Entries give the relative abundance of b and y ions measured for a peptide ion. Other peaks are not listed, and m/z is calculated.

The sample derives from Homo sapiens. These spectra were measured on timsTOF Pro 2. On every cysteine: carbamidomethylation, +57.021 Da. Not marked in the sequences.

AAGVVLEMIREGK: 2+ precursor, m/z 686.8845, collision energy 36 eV
[
• 1230.6875 <117> <y11>
• 1226.6561 <106> <b12>
• 1173.6660 <362> <y10>
• 1074.5975 <426> <y9>
• 1040.5922 <117> <b10>
• 975.5292 <660> <y8>
• 862.4451 <1000> <y7>
• 771.4069 <266> <b8>
• 733.4025 <979> <y6>
• 640.3665 <106> <b7>
• 602.3621 <649> <y5>
• 511.3239 <521> <b6>
• 489.2780 <745> <y4>
• 398.2398 <479> <b5>
• 333.1768 <511> <y3>
• 299.1714 <989> <b4>
]

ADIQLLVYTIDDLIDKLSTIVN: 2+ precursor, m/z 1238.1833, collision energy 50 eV
[
• 1559.8527 <382> <y14>
• 1473.7836 <177> <b13>
• 1360.6995 <147> <b12>
• 1345.7209 <294> <y12>
• 1230.6940 <368> <y11>
• 1130.6456 <647> <b10>
• 1017.5615 <177> <b9>
• 916.5139 <500> <b8>
• 889.4989 <500> <y8>
• 774.4720 <647> <y7>
• 753.4505 <1000> <b7>
• 654.3821 <515> <b6>
• 646.3770 <588> <y6>
• 541.2980 <559> <b5>
• 533.2930 <662> <y5>
• 446.2609 <632> <y4>
• 428.2140 <809> <b4>
• 345.2133 <1000> <y3>
]

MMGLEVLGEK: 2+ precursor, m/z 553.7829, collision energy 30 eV
[
• 975.5179 <259> <y9>
• 844.4775 <827> <y8>
• 787.4560 <506> <y7>
• 674.3719 <704> <y6>
• 545.3293 <284> <y5>
• 446.2609 <741> <y4>
• 333.1768 <1000> <y3>
• 320.1097 <568> <b3>
]

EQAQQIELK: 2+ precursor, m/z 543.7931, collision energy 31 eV
[
• 829.4778 <595> <y7>
• 758.4407 <135> <y6>
• 698.3468 <297> <b6>
• 630.3821 <784> <y5>
• 585.2627 <811> <b5>
• 502.3235 <729> <y4>
• 457.2041 <419> <b4>
• 389.2395 <824> <y3>
• 260.1969 <1000> <y2>
• 258.1085 <676> <b2>
]

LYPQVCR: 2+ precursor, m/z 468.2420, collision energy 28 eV
[
• 822.3927 <284> <y6>
• 659.3293 <1000> <y5>
• 562.2766 <896> <y4>
• 502.2660 <90> <b4>
• 434.2180 <836> <y3>
• 335.1496 <254> <y2>
]

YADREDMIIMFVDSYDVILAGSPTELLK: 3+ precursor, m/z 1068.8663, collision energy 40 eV
[
• 1107.5139 <324> <b9>
• 1089.0001 <351> <b18 2+>
• 994.4299 <1000> <b8>
• 915.5146 <473> <y9>
• 844.4775 <514> <y8>
]

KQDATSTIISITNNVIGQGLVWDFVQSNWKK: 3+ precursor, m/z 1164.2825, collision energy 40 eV
[
• 1617.8433 <191> <y29 2+>
• 1606.8376 <191> <y13>
• 1560.3298 <191> <y28 2+>
• 1524.8113 <400> <y27 2+>
• 1337.6637 <200> <y10>
• 1323.7056 <182> <y23 2+>
• 1267.1636 <91> <y22 2+>
• 1228.1450 <91> <b23 2+>
• 1170.6316 <1000> <b22 2+>
• 1167.1055 <227> <y20 2+>
• 1158.6365 <218> <b11>
• 1036.5575 <91> <y8>
• 958.5204 <482> <b9>
• 878.9756 <91> <b17 2+>
• 845.4363 <127> <b8>
• 793.9229 <609> <b15 2+>
• 790.4206 <91> <y6>
• 775.4117 <255> <y12 2+>
• 732.3522 <227> <b7>
• 662.3621 <227> <y5>
• 544.2726 <100> <b5>
]

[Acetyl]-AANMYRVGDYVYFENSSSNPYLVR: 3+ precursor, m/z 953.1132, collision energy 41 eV
[
• 1592.7202 <150> <b13>
• 1575.7438 <110> <y13>
• 1445.6519 <210> <b12>
• 1412.6804 <280> <y12>
• 1372.6423 <350> <y23 2+>
• 1282.5885 <760> <b11>
• 1265.6121 <310> <y11>
• 1236.0341 <120> <b21 2+>
• 1214.5820 <110> <y20 2+>
• 1183.5200 <460> <b10>
• 1136.5695 <620> <y10>
• 1022.5266 <120> <y9>
• 1020.4567 <570> <b9>
• 961.9225 <650> <b16 2+>
• 935.4945 <570> <y8>
• 918.4065 <600> <b15 2+>
• 905.4298 <130> <b8>
• 848.4625 <670> <y7>
• 848.4083 <490> <b7>
• 788.3755 <650> <y13 2+>
• 761.4304 <270> <y6>
• 749.3399 <210> <b6>
• 723.3295 <430> <b12 2+>
• 706.8439 <680> <y12 2+>
• 647.3875 <1000> <y5>
• 641.7979 <780> <b11 2+>
• 633.3097 <590> <y11 2+>
• 593.2388 <150> <b5>
• 592.2637 <930> <b10 2+>
• 568.7884 <360> <y10 2+>
• 550.3348 <210> <y4>
• 510.7320 <870> <b9 2+>
• 430.1755 <100> <b4>
• 387.2714 <260> <y3>
• 299.1350 <560> <b3>
• 274.1874 <360> <y2>
]

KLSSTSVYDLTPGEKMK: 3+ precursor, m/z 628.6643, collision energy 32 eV
[
• 1195.6205 <270> <b11>
• 1181.5870 <311> <y10>
• 1018.5237 <284> <y9>
• 981.4888 <541> <b9>
• 790.4128 <135> <y7>
• 703.3985 <311> <b7>
• 689.3651 <622> <y6>
• 406.2483 <500> <y3>
• 345.1862 <1000> <y6 2+>
]

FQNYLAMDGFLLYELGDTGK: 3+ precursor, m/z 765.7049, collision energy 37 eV
[
• 1558.7457 <205> <y14>
• 1427.7053 <172> <y13>
• 1413.6871 <172> <b12>
• 1312.6783 <98> <y12>
• 1300.6030 <705> <b11>
• 1255.6569 <90> <y11>
• 1187.5190 <254> <b10>
• 1108.5885 <180> <y10>
• 1040.4506 <254> <b9>
• 995.5044 <729> <y9>
• 983.4291 <238> <b8>
• 882.4203 <1000> <y8>
• 737.3617 <385> <b6>
• 719.3570 <295> <y7>
• 666.3246 <246> <b5>
• 590.3144 <812> <y6>
• 553.2405 <697> <b4>
• 477.2303 <910> <y5>
• 441.7138 <238> <y8 2+>
• 420.2089 <205> <y4>
• 390.1772 <279> <b3>
• 305.1819 <312> <y3>
]

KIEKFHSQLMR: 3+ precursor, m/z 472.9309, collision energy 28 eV
[
• 1046.5564 <227> <y8>
• 918.4614 <218> <y7>
• 771.3930 <646> <y6>
• 646.3923 <91> <b5>
• 644.8452 <191> <y10 2+>
• 634.3341 <655> <y5>
• 588.3032 <591> <y9 2+>
• 556.3166 <100> <b9 2+>
• 547.3021 <336> <y4>
• 523.7819 <573> <y8 2+>
• 459.7343 <636> <y7 2+>
• 419.2435 <273> <y3>
• 386.2001 <1000> <y6 2+>
• 306.1594 <327> <y2>
]